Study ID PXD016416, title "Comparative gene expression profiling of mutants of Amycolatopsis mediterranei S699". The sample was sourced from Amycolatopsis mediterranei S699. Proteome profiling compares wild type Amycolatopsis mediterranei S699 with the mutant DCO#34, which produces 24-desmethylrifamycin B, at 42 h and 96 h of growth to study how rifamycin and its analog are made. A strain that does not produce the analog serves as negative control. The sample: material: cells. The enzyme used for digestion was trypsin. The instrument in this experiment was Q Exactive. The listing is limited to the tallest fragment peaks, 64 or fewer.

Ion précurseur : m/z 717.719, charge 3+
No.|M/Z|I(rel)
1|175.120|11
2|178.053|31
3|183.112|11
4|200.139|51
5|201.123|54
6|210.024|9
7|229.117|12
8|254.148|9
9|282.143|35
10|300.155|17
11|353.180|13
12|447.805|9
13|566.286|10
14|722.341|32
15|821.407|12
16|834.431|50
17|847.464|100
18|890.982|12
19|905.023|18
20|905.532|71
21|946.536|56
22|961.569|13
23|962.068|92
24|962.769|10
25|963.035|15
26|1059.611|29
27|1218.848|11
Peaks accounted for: 175.120 y1 +R | 566.286 y4 +VYE | 847.464 y7 +PAI | 946.536 y8 +V | 1059.611 y9 +L | 834.431 y15^2 | 890.982 y16^2 +L | 229.117 b2 +EV | 300.155 b3 +A | 282.143 b3-18 | 353.180 b4-18 | 201.123 a2
Top hit: EVAALGGDIEHLVPAIVYER
Posterior probability: 0.90
Not ruled out: none found
Mods: none | Chemical formula: C97H155N25O30 | Cleavages seen: 9 of 19 | Measured neutral mass: 2150.135 Da | Order taken from the database: E1-V2, G6-H11, P14-I16, V17-E19